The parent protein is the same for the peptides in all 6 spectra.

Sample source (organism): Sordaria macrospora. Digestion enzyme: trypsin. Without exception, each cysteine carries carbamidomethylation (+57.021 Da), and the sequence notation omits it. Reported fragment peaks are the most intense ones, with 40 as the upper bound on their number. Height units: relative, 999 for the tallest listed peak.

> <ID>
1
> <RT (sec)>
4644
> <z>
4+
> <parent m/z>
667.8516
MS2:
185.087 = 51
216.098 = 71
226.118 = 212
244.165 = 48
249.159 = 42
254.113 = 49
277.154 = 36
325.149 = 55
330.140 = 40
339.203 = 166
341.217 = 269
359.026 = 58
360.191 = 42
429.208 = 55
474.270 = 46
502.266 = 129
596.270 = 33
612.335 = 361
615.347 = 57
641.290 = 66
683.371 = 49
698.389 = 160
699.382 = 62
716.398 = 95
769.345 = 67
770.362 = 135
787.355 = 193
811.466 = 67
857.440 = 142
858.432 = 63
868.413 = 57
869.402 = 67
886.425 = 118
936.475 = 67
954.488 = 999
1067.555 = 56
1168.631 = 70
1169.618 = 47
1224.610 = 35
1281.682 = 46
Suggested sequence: NTGGVTGAEVPQLYITLPSSAPSSPPK, probability 0.99
Ion assignments:
216.098: b2
226.118: PQ internal
244.165: y2
249.159: LY-CO internal
277.154: LY internal
330.140: b4
339.203: PQL internal
341.217: y3
429.208: b5
502.266: PQLY internal
612.335: y6
615.347: PQLYI internal
641.290: b8-NH3
683.371: y7
716.398: PQLYIT internal
769.345: b9-H2O
787.355: b9
857.440: y9
858.432: a10
868.413: b10-H2O
869.402: b10-NH3
886.425: b10
936.475: y10-H2O
954.488: y10
1224.610: b13

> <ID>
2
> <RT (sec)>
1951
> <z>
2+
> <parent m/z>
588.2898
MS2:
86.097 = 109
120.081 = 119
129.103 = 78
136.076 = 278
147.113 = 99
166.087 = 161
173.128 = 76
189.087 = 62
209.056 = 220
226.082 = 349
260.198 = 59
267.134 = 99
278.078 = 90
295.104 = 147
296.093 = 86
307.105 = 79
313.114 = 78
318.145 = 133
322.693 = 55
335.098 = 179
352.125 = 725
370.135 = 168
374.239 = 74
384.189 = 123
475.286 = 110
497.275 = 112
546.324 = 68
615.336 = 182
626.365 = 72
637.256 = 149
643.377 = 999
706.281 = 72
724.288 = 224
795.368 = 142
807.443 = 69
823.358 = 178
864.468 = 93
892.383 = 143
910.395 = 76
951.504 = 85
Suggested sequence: [Gln->pyro-Glu]-QNSGYPATNLK, probability 0.99
Ion assignments:
86.097: immonium L/I
129.103: y1-H2O
136.076: immonium Y
147.113: y1
209.056: b2-NH3
226.082: b2
260.198: y2
295.104: b3-H2O
313.114: b3
318.145: GYP internal
352.125: b4-H2O
370.135: b4
374.239: y3
384.189: PATN internal
475.286: y4
497.275: PATNL internal
546.324: y5
643.377: y6

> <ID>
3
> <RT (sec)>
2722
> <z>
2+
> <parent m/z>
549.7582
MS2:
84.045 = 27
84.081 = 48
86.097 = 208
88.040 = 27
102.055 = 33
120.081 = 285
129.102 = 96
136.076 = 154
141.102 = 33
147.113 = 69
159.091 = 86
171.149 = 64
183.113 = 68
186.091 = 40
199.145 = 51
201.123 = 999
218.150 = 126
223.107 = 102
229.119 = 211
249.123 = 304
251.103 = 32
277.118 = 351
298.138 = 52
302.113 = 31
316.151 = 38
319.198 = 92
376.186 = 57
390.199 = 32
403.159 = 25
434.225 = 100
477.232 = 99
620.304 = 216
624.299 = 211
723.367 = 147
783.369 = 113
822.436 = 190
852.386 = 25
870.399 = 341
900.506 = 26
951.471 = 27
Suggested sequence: DLSYWDTAK, probability 0.99
Ion assignments:
84.081: immonium K-NH3
86.097: immonium L/I
88.040: a1
129.102: y1-H2O
136.076: immonium Y
147.113: y1
159.091: immonium W
201.123: a2
218.150: y2
223.107: SY-CO internal
229.119: b2
251.103: SY internal
298.138: b3-H2O
302.113: WD internal
316.151: b3
319.198: y3
403.159: WDT internal
434.225: y4
620.304: y5
783.369: y6
852.386: y7-H2O
870.399: y7

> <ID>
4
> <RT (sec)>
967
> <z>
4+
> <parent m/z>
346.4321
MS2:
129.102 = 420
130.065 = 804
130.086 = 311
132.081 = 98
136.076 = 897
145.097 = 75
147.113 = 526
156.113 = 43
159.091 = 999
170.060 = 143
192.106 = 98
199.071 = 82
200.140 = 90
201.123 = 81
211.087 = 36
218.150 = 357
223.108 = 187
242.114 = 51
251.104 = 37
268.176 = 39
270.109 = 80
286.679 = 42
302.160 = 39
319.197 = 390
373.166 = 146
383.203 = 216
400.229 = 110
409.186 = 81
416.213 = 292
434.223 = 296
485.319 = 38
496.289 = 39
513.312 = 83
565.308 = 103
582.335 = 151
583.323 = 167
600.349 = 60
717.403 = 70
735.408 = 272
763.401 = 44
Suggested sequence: KRDLSYWDTAK, probability 0.99
Ion assignments:
129.102: y1-H2O
130.086: y1-NH3
136.076: immonium Y
147.113: y1
159.091: immonium W
192.106: b3-NH3++
200.140: y2-H2O
201.123: y2-NH3
218.150: y2
223.108: SY-CO internal
251.104: SY internal
268.176: b2-NH3
319.197: y3
383.203: b3-NH3
400.229: b3
416.213: y4-H2O
434.223: y4
485.319: a4
496.289: b4-NH3
513.312: b4
582.335: b5-H2O
583.323: b5-NH3
600.349: b5
735.408: a6
763.401: b6

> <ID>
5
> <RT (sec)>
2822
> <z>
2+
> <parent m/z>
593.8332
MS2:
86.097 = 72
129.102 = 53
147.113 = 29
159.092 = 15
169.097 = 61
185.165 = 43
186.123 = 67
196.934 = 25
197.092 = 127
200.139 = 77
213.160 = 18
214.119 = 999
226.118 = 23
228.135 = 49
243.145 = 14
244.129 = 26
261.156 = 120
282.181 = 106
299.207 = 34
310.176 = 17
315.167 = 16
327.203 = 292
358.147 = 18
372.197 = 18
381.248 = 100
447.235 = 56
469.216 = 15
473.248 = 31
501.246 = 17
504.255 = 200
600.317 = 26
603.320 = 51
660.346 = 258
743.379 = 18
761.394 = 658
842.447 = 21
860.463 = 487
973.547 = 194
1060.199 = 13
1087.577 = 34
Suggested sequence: VNIVTGVGWNK, probability 0.99
Ion assignments:
86.097: immonium L/I
129.102: y1-H2O
147.113: y1
159.092: immonium W
185.165: IV-CO internal
186.123: a2
197.092: b2-NH3
200.139: NI-CO internal
213.160: IV internal
214.119: b2
228.135: NI internal
243.145: y2-H2O
244.129: y2-NH3
261.156: y2
299.207: a3
310.176: b3-NH3
315.167: TGVG internal
327.203: b3
372.197: y7-H2O++
447.235: y3
504.255: y4
603.320: y5
660.346: y6
743.379: y7-H2O
761.394: y7
842.447: y8-H2O
860.463: y8
973.547: y9

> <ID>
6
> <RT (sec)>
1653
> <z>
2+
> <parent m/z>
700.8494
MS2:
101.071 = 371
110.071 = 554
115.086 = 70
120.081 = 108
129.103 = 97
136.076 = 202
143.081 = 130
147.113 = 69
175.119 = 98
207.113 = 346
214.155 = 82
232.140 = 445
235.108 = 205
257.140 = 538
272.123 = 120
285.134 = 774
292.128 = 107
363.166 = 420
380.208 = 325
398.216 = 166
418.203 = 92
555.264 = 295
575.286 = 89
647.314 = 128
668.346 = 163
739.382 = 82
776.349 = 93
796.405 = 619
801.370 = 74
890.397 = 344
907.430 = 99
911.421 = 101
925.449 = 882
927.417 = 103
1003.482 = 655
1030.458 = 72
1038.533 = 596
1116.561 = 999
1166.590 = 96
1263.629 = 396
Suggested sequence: HFILNEQETNR, probability 0.99
Ion assignments:
101.071: immonium Q
110.071: immonium H
120.081: immonium F
175.119: y1
257.140: a2
285.134: b2
380.208: b3-H2O
398.216: b3
647.314: y5
776.349: y6
890.397: y7
1003.482: y8
1116.561: y9
1263.629: y10

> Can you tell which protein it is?
Beta-glucosidase cel3A (SMACR_05638, A0A8S8ZIP8).

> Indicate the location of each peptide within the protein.
VNIVTGVGWNK (54-64), HFILNEQETNR (184-194), QNSGYPATNLK (326-336), NTGGVTGAEVPQLYITLPSSAPSSPPK (645-671), KRDLSYWDTAK (695-705), DLSYWDTAK (697-705).

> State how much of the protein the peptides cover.
Coverage by residue: 71 of 734 (10%).